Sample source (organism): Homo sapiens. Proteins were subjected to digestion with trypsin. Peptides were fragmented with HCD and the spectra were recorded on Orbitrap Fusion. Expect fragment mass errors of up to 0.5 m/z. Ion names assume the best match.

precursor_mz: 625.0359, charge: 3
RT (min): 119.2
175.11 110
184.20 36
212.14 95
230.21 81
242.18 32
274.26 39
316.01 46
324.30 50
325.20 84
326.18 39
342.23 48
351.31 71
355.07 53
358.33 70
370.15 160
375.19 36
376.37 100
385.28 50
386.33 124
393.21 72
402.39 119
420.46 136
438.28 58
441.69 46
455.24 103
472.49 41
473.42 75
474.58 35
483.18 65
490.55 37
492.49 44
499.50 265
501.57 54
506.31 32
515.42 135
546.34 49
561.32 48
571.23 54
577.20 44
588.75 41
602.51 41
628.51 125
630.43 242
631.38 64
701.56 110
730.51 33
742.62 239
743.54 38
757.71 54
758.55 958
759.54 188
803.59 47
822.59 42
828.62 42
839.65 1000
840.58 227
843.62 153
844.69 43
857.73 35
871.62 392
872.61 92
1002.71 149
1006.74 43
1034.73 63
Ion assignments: 175.11 (y1), 274.26 (y2), 402.39 (y3), 515.42 (y4), 628.51 (y5), 742.62 (y6), 839.65 (y7), 420.46 (y7^2), 1002.71 (y8), 386.33 (b2), 499.50 (b3), 630.43 (b4), 701.56 (b5), 758.55 (b6), 871.62 (b7), 1034.73 (b8), 385.28 (y3-NH3), 822.59 (y7-NH3), 358.33 (a2), 602.51 (a4), 730.51 (a6), 631.38 (b4 iso1), 743.54 (y6 iso1), 759.54 (b6 iso1), 840.58 (y7 iso1), 872.61 (b7 iso1)
Assignment: [TMT6plex]-GVLMAGLYPNLIQVR (99%)
Modified residues: a TMT 6/10/11-plex tag on the N-terminus
Molecular formula: C83[13C]4H146N21[15N]O21S
Calculated mass: 1872.0858 Da
Matched intensity: 69%
Bonds covered: 13 of 14
From protein: ATP-dependent RNA helicase DHX30 (DHX30, Q7L2E3)
Taxon: Homo sapiens
Neutral mass: 1872.086 Da
Residues whose order the peaks leave open: G1-V2